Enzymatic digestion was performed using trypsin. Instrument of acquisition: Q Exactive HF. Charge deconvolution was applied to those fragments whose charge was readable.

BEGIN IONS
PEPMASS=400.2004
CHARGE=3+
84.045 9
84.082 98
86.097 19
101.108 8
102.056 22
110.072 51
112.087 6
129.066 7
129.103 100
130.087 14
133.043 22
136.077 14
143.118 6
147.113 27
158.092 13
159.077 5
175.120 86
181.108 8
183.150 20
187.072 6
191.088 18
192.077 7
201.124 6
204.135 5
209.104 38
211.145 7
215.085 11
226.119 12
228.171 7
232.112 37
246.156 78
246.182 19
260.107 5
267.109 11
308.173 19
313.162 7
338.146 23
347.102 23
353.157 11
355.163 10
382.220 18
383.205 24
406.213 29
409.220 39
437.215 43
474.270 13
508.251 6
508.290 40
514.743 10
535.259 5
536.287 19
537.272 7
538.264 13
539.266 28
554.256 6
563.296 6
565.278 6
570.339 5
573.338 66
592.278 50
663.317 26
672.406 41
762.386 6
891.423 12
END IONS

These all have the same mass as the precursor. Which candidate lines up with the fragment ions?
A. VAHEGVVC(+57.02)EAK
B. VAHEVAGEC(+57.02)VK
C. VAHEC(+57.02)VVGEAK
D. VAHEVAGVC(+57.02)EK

B

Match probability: 0.99
Annotated peaks: 147.11 = y1, 246.18 = y2, 406.21 = y3, 535.26 = y4, 592.28 = y5, 663.32 = y6, 762.39 = y7, 891.42 = y8, 514.74 = y9^2, 308.17 = b3, 437.22 = b4, 536.29 = b5, 129.10 = y1-H2O, 130.09 = y1-NH3, 228.17 = y2-H2O, 143.12 = a2, 409.22 = a4, 508.29 = a5, 338.15 = AHE internal, 347.10 = GEC(+57.02) internal, 84.05 = imm E-H2O, 84.08 = imm K-NH3, 101.11 = imm K, 102.06 = imm E, 110.07 = imm H, 133.04 = imm C(cam)